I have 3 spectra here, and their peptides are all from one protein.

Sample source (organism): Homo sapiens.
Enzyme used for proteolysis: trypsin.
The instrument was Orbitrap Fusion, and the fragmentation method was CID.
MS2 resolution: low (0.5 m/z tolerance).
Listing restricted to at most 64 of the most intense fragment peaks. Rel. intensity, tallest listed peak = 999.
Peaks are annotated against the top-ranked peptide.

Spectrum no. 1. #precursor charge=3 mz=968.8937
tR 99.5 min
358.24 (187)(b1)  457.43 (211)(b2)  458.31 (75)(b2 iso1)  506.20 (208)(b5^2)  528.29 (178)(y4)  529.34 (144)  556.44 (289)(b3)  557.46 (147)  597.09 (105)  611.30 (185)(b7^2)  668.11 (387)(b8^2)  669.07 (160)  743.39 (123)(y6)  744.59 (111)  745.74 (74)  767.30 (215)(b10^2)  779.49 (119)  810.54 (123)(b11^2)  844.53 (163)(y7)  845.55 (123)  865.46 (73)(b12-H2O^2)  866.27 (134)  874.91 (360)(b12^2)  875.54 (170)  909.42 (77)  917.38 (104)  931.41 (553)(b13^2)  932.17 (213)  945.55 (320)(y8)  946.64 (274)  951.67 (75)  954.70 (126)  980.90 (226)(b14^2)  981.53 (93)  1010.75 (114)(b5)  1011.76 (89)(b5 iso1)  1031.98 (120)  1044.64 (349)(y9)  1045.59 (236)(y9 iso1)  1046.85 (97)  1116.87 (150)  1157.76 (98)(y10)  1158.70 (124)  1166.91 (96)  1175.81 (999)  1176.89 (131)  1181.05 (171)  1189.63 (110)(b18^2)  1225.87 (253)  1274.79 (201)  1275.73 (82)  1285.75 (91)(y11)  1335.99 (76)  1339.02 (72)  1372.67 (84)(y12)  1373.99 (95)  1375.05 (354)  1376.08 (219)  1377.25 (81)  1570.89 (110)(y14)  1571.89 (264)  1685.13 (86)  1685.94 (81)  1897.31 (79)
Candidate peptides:
1) [TMT6plex]-QVVPK[TMT6plex]PINPTSQIVTTSQPQQR (99%)

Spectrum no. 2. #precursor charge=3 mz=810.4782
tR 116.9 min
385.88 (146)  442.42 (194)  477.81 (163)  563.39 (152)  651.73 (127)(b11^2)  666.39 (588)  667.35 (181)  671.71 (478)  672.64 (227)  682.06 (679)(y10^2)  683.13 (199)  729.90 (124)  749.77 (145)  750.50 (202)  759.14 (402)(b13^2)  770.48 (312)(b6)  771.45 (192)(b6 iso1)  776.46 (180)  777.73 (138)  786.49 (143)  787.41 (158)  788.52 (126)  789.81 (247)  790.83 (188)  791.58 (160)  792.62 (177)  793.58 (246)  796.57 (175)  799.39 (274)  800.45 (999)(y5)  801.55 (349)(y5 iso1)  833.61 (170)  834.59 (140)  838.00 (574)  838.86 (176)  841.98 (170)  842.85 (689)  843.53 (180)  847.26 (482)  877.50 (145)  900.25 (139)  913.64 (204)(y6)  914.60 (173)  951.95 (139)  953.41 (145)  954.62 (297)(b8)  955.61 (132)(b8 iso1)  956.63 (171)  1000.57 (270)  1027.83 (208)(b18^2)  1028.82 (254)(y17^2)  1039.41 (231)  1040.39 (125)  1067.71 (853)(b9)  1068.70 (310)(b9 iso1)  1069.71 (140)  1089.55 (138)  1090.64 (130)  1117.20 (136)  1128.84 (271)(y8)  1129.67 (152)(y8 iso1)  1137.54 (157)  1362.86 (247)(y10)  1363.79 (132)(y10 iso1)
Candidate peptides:
1) [TMT6plex]-SGSPIVLALPHSQLPQAQK[TMT6plex] (95%)

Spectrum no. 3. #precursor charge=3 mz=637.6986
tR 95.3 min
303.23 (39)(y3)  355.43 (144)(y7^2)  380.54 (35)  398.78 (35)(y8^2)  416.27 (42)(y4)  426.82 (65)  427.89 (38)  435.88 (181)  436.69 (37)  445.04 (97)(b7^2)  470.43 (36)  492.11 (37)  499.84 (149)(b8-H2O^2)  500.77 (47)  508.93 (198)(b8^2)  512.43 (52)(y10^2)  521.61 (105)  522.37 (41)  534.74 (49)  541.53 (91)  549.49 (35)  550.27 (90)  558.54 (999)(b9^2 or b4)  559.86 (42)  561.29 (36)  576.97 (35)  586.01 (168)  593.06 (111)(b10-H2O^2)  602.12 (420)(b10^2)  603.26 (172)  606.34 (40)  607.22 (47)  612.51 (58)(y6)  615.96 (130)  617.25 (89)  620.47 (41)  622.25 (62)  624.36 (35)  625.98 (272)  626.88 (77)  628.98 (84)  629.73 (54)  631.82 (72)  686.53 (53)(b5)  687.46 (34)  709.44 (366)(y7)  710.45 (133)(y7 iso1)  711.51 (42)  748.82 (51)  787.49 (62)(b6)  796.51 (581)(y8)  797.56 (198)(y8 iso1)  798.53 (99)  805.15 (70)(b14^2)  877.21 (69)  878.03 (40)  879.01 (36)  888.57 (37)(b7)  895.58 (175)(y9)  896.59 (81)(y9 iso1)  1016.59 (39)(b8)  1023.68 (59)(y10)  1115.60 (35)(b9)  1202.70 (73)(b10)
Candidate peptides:
1) [TMT6plex]-AVTGQTTQVSPPVIAGR (99%)

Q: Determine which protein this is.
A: Protein lin-54 homolog (LIN54, Q6MZP7).

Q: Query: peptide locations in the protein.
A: SGSPIVLALPHSQLPQAQK (148-166), AVTGQTTQVSPPVIAGR (255-271), QVVPKPINPTSQIVTTSQPQQR (414-435).

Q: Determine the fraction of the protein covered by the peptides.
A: 58 of 749 residues, which is 8%.